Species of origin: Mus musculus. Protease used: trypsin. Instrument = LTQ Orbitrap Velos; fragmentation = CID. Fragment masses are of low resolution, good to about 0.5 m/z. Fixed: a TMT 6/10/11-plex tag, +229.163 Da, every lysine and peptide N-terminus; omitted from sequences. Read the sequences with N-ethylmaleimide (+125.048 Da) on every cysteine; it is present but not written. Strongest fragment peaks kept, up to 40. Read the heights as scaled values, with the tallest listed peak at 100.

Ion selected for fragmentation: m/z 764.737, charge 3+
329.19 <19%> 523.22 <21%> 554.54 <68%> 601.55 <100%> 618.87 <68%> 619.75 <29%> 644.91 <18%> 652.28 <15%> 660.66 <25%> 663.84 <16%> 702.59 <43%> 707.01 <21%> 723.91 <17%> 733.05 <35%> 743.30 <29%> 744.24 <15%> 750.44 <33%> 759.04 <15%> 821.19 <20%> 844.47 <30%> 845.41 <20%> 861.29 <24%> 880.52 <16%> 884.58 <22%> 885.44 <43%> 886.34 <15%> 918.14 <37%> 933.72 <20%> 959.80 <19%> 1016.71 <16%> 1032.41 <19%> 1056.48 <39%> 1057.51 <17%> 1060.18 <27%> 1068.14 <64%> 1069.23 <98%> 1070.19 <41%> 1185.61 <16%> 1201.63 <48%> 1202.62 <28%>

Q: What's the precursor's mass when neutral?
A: 2291.189 Da, from (m/z − 1.00728) × 3.

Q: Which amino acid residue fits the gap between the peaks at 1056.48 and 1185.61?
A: Peak-to-peak difference 129.13; matches glutamate (E), residue mass 129.04.

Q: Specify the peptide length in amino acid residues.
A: It contains 15 residues.

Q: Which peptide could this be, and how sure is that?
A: CATITPDEARVEEFK 0.99

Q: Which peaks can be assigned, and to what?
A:
mz,ion
523.22,y2
554.54,y7++
618.87,y8++
652.28,y3
707.01,b10++
743.30,b4
744.24,b4 13C
759.04,prec-H2O+++
821.19,b12++
844.47,b5
845.41,b5 13C
880.52,y5
885.44,b13++
918.14,y14++
1056.48,b7
1057.51,b7 13C
1185.61,b8